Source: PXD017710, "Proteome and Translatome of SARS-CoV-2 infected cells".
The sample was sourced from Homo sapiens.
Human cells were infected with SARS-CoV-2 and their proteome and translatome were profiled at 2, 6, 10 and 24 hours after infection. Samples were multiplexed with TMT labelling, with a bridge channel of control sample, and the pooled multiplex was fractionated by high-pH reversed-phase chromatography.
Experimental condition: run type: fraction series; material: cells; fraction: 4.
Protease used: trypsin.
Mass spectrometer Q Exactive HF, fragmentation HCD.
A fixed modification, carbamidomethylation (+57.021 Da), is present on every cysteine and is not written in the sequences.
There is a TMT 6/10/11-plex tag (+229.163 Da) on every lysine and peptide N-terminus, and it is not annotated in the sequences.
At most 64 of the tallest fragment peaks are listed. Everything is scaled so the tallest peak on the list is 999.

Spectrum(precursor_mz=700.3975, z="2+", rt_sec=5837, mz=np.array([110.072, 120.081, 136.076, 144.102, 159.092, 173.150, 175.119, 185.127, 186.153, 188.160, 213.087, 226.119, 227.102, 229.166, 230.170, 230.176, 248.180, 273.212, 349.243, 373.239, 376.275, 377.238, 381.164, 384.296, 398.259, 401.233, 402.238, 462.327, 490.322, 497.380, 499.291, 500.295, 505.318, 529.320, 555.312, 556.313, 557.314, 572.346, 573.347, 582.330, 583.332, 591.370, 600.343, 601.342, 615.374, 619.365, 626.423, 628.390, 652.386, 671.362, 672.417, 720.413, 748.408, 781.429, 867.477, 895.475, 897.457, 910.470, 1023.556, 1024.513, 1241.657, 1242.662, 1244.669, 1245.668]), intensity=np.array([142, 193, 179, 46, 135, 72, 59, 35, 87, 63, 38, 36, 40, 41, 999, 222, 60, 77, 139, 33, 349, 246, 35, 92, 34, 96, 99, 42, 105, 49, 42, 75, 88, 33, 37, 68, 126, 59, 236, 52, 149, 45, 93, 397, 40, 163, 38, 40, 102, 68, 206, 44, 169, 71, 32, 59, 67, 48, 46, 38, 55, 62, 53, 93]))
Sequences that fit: {"FLEEFEK": 0.99}
Mods: only the fixed ones
Calculated monoisotopic mass: 1398.7801 Da
Precursor mass error: +0.3 ppm
Intensity explained: 44%
Bonds covered: 6 of 6
From protein: Rap guanine nucleotide exchange factor 6 (RAPGEF6, Q8TEU7)
Protein positions: 498-504
Species: Homo sapiens
Observed mass: 1398.780 Da
Ions assigned:
120.081,imm F
230.170,whole tag
349.243,a(1)
376.275,y(1)
377.238,b(1)
462.327,a(2)
490.322,b(2)
505.318,y(2)
591.370,a(3)
619.365,b(3)
652.386,y(3)
720.413,a(4)
748.408,b(4)
781.429,y(4)
867.477,a(5)
895.475,b(5)
910.470,y(5)
1023.556,y(6)
1024.513,b(6)